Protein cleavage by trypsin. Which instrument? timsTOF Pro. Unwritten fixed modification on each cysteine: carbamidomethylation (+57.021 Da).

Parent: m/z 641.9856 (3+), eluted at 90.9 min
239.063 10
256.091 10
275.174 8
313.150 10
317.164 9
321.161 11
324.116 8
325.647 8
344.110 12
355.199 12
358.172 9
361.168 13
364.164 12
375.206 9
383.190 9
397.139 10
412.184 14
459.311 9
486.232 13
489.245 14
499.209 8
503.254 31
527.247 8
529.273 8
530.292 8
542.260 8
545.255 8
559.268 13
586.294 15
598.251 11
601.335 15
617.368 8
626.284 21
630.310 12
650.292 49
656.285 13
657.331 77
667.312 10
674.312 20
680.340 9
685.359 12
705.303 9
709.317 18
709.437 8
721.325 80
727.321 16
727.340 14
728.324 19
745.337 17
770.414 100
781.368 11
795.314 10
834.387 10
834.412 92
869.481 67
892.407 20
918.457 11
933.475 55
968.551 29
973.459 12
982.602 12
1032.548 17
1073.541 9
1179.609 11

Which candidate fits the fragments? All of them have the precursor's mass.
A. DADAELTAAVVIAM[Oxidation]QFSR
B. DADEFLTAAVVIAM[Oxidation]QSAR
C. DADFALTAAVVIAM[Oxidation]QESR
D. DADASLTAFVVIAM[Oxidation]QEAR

Best fit: D

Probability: 99%
Peak assignments:
770.414,y7-CH4SO+
834.412,y7+
721.325,y6+
657.331,y6-CH4SO+
869.481,y8-CH4SO+
933.475,y8+
650.292,y5+
503.254,y4+
968.551,y9-CH4SO+
892.407,b9+
674.312,b7+
745.337,b8+
1032.548,y9+
727.321,b8-H2O+
586.294,y5-CH4SO+
656.285,b7-H2O+
361.168,y6++
486.232,y4-NH3+
973.459,b10-H2O+
1179.609,y10+
375.206,y3+
358.172,y3-NH3+
325.647,y5++